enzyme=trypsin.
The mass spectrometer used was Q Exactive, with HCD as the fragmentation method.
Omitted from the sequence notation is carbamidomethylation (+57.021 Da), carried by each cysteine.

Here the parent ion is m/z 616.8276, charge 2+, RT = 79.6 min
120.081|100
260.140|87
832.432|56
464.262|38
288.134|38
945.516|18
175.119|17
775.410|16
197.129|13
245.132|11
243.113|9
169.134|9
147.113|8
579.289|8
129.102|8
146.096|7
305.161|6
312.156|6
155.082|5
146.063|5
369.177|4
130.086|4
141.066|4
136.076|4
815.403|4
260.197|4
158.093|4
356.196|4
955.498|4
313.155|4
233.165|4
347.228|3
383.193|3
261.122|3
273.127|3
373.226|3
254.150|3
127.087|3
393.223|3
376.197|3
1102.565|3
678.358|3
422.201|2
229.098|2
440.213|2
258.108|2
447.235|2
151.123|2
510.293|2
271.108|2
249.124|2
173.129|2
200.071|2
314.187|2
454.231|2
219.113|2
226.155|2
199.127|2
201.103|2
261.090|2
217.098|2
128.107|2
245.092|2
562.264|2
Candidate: (+26)-NFIGPVDAAFR - 90%
Share of listed intensity explained: 80%
Bond coverage: 9 of 10
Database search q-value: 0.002
Neutral mass: 1231.641 Da
Stretches of unproven order: A9-F10
Peaks accounted for: 120.08 imm F | 127.09 internal-GP-CO | 141.07 b1 | 155.08 internal-GP | 158.09 y1-NH3 | 169.13 internal-PV-CO | 175.12 y1 | 197.13 internal-PV | 219.11 internal-AF | 254.15 internal-GPV | 258.11 internal-DAA | 260.14 a2 | 271.11 b2-NH3 | 288.13 b2 | 305.16 y2-NH3 | 312.16 internal-PVD | 369.18 internal-GPVD | 373.23 a3 | 376.20 y3-NH3 | 383.19 internal-PVDA | 393.22 y3 | 447.24 y4-NH3 | 454.23 internal-PVDAA | 464.26 y4 | 562.26 y5-NH3 | 579.29 y5 | 678.36 y6 | 775.41 y7 | 815.40 y8-NH3 | 832.43 y8 | 945.52 y9